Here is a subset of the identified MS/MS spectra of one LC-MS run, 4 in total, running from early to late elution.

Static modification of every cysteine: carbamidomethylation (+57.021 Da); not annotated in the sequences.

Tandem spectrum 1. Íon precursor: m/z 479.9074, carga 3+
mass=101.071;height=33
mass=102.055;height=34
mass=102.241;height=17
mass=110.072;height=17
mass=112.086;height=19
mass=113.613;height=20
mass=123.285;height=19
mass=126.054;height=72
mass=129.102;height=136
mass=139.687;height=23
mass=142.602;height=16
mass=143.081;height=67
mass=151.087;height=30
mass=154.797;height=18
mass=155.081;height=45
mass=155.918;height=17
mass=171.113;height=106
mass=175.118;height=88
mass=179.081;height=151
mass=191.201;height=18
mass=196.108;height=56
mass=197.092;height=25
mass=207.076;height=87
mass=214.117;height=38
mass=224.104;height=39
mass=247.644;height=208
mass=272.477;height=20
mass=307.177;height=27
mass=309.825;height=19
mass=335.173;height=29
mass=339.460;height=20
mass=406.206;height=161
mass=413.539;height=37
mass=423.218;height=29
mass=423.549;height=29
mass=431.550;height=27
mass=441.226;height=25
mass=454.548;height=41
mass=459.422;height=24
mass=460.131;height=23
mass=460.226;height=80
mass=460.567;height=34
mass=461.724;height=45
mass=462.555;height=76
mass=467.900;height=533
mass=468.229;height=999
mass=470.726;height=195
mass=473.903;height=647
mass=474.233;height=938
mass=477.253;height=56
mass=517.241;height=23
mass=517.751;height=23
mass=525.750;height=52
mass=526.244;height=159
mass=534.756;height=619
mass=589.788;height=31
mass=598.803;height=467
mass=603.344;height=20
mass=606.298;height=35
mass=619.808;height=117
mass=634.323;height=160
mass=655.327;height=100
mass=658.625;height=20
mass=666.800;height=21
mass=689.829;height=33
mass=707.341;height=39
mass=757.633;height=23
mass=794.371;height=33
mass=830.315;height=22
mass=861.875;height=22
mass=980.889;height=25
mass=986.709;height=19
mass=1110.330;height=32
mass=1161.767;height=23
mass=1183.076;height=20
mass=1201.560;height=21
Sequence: [+42.0106]-QAKQESTEYRR (99%)
Annotated peaks: 101.071 is imm(Q); 102.055 is imm(E); 112.086 is imm(R-NH3); 143.081 is a1; 175.118 is y1; 214.117 is a2; 224.104 is b2-H2O; 247.644 is y3 2+; 406.206 is y6 2+; 423.218 is y10 3+; 423.549 is y10 3+ M+1; 461.724 is y7-H2O 2+; 470.726 is y7 2+; 473.903 is parent-H2O 3+; 474.233 is parent-NH3 3+; 477.253 is y3-NH3; 525.750 is y8-H2O 2+; 526.244 is y8-NH3 2+; 534.756 is y8 2+; 598.803 is y9 2+; 606.298 is y4-NH3; 634.323 is y10 2+; 707.341 is y5-NH3; 794.371 is y6-NH3

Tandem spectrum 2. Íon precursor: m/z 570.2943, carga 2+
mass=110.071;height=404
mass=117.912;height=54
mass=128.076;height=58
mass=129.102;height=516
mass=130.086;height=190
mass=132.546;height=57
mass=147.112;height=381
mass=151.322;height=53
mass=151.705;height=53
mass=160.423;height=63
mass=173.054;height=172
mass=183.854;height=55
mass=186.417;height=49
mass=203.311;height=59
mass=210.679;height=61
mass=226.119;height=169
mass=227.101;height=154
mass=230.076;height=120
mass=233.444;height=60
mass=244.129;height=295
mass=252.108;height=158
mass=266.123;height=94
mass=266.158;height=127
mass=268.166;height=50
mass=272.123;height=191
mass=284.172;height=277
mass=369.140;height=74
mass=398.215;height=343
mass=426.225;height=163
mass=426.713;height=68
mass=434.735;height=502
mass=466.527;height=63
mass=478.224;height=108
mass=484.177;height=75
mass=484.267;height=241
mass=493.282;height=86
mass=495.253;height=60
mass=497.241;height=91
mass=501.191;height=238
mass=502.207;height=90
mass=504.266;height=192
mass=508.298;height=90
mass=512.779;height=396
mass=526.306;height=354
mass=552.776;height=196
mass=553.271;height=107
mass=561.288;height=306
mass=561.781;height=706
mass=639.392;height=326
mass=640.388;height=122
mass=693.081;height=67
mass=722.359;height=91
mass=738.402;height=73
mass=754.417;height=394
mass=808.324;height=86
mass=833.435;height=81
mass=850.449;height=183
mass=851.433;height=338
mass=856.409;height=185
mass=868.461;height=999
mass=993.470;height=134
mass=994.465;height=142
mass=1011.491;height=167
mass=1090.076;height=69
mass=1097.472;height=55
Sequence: N[+0.9840]GVNDIKNHK (99%)
Annotated peaks: 110.071 is imm(H); 129.102 is y1-H2O; 130.086 is y1-NH3; 147.112 is y1; 173.054 is b2; 230.076 is internal ND; 244.129 is a3; 252.108 is internal NH; 266.158 is y2-H2O; 272.123 is b3; 284.172 is y2; 369.140 is b4-NH3; 398.215 is y3; 426.225 is y7-NH3 2+; 434.735 is y7 2+; 484.267 is y8 2+; 497.241 is b9 2+; 501.191 is b5; 504.266 is y9-NH3 2+; 508.298 is y4-H2O; 512.779 is y9 2+; 526.306 is y4; 561.288 is parent-H2O 2+; 561.781 is parent-NH3 2+; 639.392 is y5; 754.417 is y6; 850.449 is y7-H2O; 851.433 is y7-NH3; 856.409 is b8; 868.461 is y7; 993.470 is b9; 994.465 is b9 M+1

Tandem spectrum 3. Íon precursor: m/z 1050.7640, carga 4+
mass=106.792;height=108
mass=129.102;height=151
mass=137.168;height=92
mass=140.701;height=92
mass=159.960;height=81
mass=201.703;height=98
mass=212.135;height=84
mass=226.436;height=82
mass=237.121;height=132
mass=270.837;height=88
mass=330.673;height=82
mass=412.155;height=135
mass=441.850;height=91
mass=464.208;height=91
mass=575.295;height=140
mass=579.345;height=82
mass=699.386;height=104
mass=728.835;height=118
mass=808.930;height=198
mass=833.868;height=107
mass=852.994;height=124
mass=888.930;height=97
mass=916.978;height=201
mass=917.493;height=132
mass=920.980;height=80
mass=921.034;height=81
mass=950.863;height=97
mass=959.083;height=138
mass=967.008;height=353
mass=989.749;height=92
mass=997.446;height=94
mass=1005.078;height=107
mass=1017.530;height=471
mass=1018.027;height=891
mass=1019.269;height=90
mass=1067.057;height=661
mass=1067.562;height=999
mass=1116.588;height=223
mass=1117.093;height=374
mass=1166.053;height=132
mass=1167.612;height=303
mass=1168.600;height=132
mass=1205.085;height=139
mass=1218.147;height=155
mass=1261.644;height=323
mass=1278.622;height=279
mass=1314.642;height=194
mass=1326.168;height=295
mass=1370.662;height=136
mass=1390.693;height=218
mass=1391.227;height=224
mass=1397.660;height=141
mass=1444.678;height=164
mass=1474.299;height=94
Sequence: EELDKYWSQQIEESTTVVTTQ[+0.9840]SAEVGAAETTLTELRR (90%)
Annotated peaks: 808.930 is y15 2+; 916.978 is y17 2+; 1018.027 is y19 2+; 1067.562 is y20 2+; 1117.093 is y21 2+; 1167.612 is y22 2+; 1218.147 is y23 2+; 1261.644 is y24 2+; 1314.642 is y35 3+; 1326.168 is y25 2+; 1390.693 is y26 2+

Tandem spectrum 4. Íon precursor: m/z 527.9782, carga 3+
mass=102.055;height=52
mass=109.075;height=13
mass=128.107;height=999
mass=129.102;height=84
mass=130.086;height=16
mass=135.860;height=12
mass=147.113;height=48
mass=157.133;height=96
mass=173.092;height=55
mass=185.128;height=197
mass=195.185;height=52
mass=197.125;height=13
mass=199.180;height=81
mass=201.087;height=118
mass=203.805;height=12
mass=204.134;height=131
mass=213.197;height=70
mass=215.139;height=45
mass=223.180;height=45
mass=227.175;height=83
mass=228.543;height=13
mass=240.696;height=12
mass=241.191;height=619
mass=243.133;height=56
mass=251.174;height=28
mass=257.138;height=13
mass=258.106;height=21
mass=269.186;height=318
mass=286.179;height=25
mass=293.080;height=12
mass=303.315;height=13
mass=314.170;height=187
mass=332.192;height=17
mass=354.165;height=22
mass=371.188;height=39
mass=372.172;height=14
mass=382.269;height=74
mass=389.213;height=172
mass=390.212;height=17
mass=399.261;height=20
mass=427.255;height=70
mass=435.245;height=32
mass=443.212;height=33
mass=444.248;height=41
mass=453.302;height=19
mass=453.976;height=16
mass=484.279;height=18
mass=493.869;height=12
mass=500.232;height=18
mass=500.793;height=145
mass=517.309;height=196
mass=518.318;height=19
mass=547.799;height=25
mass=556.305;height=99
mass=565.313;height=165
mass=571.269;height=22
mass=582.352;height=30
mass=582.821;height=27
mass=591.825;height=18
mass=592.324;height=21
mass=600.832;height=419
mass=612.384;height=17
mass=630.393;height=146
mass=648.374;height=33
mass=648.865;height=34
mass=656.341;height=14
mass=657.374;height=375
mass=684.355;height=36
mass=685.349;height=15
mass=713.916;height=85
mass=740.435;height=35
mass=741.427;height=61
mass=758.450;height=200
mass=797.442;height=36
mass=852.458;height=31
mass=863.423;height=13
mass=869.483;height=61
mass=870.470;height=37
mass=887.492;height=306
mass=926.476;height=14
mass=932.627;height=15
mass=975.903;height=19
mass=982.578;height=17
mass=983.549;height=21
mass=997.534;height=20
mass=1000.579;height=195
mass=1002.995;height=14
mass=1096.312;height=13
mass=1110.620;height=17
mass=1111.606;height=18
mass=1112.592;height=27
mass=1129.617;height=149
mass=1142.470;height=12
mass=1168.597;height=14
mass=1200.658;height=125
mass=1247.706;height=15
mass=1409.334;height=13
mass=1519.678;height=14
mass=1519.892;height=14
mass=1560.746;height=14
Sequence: [+42.0106]-ILLAELEQLKGQGK (99%)
Annotated peaks: 102.055 is imm(E); 128.107 is a1; 129.102 is y1-H2O; 130.086 is y1-NH3; 147.113 is y1; 157.133 is internal LA-CO; 173.092 is internal AE-CO; 185.128 is internal LA; 199.180 is internal LL-CO; 201.087 is internal AE; 204.134 is y2; 215.139 is internal EL-CO; 227.175 is internal LL; 241.191 is a2; 243.133 is internal EL; 251.174 is b2-H2O; 258.106 is internal EQ; 269.186 is b2; 314.170 is internal LAE; 332.192 is y3; 382.269 is b3; 389.213 is y4; 427.255 is internal LLAE; 435.245 is y8-H2O 2+; 443.212 is internal AELE; 444.248 is y8 2+; 453.302 is b4; 484.279 is internal LEQL; 500.232 is internal ELEQ; 500.793 is y9 2+; 517.309 is y5; 556.305 is y10-H2O 2+; 565.313 is y10 2+; 582.352 is b5; 591.825 is y11-H2O 2+; 592.324 is y11-NH3 2+; 600.832 is y11 2+; 630.393 is y6; 648.374 is y12-H2O 2+; 648.865 is y12-NH3 2+; 657.374 is y12 2+; 713.916 is y13 2+; 741.427 is y7-NH3; 758.450 is y7; 869.483 is y8-H2O; 870.470 is y8-NH3; 887.492 is y8; 983.549 is y9-NH3; 1000.579 is y9; 1111.606 is y10-H2O; 1112.592 is y10-NH3; 1129.617 is y10; 1200.658 is y11

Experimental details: Sample source (organism): Homo sapiens. Digestion of the proteins employed trypsin. Acquired with HCD fragmentation.